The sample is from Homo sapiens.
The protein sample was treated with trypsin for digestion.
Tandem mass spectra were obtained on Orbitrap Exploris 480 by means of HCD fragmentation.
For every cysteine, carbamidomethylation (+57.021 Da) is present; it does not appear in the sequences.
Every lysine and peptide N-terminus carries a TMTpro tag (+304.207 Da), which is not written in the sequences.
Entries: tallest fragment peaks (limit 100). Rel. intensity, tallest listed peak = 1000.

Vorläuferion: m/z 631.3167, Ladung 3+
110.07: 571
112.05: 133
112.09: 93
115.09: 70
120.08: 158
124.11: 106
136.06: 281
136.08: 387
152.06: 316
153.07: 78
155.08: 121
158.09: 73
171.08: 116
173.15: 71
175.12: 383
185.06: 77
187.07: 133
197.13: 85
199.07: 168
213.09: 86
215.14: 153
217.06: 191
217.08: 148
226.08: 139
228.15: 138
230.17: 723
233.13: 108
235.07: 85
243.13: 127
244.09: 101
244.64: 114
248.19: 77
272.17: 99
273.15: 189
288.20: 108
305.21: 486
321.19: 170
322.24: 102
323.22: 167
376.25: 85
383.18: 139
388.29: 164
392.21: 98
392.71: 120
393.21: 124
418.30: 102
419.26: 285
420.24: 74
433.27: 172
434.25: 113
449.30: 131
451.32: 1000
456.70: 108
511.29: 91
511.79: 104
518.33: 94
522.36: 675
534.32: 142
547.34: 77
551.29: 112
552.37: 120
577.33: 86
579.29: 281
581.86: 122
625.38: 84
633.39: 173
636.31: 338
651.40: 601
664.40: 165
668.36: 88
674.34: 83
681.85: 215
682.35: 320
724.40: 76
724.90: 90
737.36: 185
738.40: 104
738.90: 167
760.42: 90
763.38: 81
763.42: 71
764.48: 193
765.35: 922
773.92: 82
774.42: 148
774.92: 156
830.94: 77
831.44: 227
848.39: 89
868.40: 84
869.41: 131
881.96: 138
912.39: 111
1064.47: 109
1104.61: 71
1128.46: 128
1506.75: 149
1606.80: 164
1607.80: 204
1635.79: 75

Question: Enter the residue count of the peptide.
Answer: It has 11 residues.

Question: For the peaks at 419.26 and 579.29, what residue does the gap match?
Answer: For a gap of 160.03, the match is cysteine (C) with carbamidomethylation, with residue mass 160.03.

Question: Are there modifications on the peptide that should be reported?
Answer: Yes, list oxidation on M5.

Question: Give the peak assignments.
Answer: 451.32 = y1+ +K, 522.36 = y2+ +A, 651.40 = y3+ +E, 764.48 = y4+ +I, 419.26 = b1+ +N, 579.29 = b2+ +C, 636.31 = b3+ +G, 765.35 = b4+ +E, 912.39 = b5+ +M[Oxidation], 1128.46 = b7+ +SE, 633.39 = y3-H2O+, 848.39 = b5-CH4SO+, 1064.47 = b7-CH4SO+, 737.36 = a4+, 305.21 = tag ion

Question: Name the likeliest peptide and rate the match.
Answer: NCGEM[Oxidation]SEIEAK, probability 0.99

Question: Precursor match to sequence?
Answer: By calculation the m/z is 631.3177, which means an error of -1.6 ppm.

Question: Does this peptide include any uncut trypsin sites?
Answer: No site was missed.